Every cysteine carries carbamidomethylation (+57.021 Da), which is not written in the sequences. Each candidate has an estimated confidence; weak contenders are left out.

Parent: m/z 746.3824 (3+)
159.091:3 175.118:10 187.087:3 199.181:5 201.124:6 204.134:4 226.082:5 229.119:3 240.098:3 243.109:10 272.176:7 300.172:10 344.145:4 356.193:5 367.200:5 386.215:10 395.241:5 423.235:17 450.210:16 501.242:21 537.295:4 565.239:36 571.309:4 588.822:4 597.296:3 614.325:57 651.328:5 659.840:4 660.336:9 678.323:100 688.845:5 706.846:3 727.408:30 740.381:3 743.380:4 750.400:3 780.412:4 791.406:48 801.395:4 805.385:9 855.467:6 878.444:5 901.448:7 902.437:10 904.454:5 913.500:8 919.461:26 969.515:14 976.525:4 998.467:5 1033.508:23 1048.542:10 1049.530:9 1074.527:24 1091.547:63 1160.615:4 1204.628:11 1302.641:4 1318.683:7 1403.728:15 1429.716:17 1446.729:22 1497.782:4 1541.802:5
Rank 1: ATIHPGK[+43.0058]LDDINQILDQM[+15.9949]R [high, 90%]
Molecular formula: C94H157N29O32S | Error: -0.7 ppm | Bonds covered: 10 of 18 | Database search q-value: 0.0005 | Neutral mass: 2236.125 Da
Annotation: 175.118 y1 +R | 450.210 y3 +QM[+15.9949] | 565.239 y4 +D | 678.323 y5 +L | 791.406 y6 +I | 919.461 y7 +Q | 1033.508 y8 +N | 423.235 b4 | 976.525 b9 | 1091.547 b10 +D | 1204.628 b11 +I | 1318.683 b12 +N | 659.840 b12^2 | 1446.729 b13 +Q | 780.412 b14^2 +I | 386.215 y3-CH4SO | 501.242 y4-CH4SO | 614.325 y5-CH4SO | 727.408 y6-CH4SO | 855.467 y7-CH4SO | 901.448 y7-H2O | 902.437 y7-NH3 | 969.515 y8-CH4SO | 1074.527 b10-NH3 | 651.328 b12-NH3^2 | 1429.716 b13-NH3 | 1541.802 b14-H2O | 395.241 a4 | 740.381 p-H2O^3 | 201.124 int(LD-CO) | 229.119 int(LD) | 243.109 int(NQ) | 344.145 int(LDD) | 356.193 int(INQ)

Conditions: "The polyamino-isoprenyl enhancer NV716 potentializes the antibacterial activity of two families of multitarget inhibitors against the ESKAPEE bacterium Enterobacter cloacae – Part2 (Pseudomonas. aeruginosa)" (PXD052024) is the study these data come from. The origin of the sample is Pseudomonas aeruginosa BWHPSA046. Experimental condition: strain: PAO1; material: total cell lysate; extract: streptavidin enrichment of desthiobiotin-clicked proteins. The digest was prepared with trypsin. The measurements were made on Q Exactive Plus. These are deconvoluted peaks, so an ion of higher charge, the precursor included, can appear at its 1+ m/z.